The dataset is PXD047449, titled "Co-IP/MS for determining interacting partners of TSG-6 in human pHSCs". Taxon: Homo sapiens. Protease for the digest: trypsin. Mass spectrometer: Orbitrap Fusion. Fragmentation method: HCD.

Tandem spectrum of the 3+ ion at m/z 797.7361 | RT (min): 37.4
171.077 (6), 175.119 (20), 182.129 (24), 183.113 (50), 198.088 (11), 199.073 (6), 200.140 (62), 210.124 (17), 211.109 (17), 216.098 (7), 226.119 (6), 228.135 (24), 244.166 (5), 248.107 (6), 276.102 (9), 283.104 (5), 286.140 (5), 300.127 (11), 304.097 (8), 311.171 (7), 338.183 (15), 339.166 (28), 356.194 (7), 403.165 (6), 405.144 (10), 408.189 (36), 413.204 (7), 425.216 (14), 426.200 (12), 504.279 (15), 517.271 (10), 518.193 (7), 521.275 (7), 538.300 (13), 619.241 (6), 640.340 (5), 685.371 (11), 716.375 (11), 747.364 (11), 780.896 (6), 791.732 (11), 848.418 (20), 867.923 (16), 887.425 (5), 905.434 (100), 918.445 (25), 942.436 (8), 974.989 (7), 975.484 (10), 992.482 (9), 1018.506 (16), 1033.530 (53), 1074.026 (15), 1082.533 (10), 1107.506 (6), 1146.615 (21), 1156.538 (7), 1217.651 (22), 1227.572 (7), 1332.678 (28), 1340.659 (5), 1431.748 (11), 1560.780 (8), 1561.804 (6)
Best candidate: QVQSLTC[Propionamide]EVDALKGTNESLER (confidence 0.99)
Mods: propionamide on C7
Molecular formula: C98H167N29O38S
Calculated monoisotopic mass: 2390.1748 Da
Explained intensity: 78%
Bond coverage: 16 of 20
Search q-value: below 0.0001
From protein: Vimentin (VIM, P08670)
Residues: 322-342
Taxon: Homo sapiens
Measured neutral mass: 2390.186 Da
Explained peaks: y(1) at 175.119 | internal QS-H2O at 198.088 | a(2) at 200.140 | b(2)-H2O at 210.124 | b(2)-NH3 at 211.109 | internal QS at 216.098 | b(2) at 228.135 | internal TC[Propionamide]-CO at 248.107 | internal TC[Propionamide] at 276.102 | internal VDA at 286.140 | internal C[Propionamide]E at 304.097 | b(3)-H2O at 338.183 | b(3)-NH3 at 339.166 | b(3) at 356.194 | internal C[Propionamide]EV at 403.165 | internal TC[Propionamide]E at 405.144 | b(4)-H2O at 425.216 | b(4)-NH3 at 426.200 | y(4) at 504.279 | y(9) 2+ at 517.271 | internal C[Propionamide]EVD at 518.193 | b(5)-H2O at 538.300 | y(13) 2+ at 716.375 | y(6) at 747.364 | y(14) 2+ at 780.896 | parent-H2O 3+ at 791.732 | y(7) at 848.418 | y(15) 2+ at 867.923 | y(8)-H2O at 887.425 | y(8) at 905.434 | y(16) 2+ at 918.445 | b(8)-H2O at 942.436 | y(17) 2+ at 974.989 | y(17) 2+ M+1 at 975.484 | y(18) 2+ at 1018.506 | y(9) at 1033.530 | y(19)-NH3 2+ at 1074.026 | y(19) 2+ at 1082.533 | y(10) at 1146.615 | b(10)-H2O at 1156.538 | y(11) at 1217.651 | b(11)-H2O at 1227.572 | y(12) at 1332.678 | b(12)-H2O at 1340.659 | y(13) at 1431.748 | y(14) at 1560.780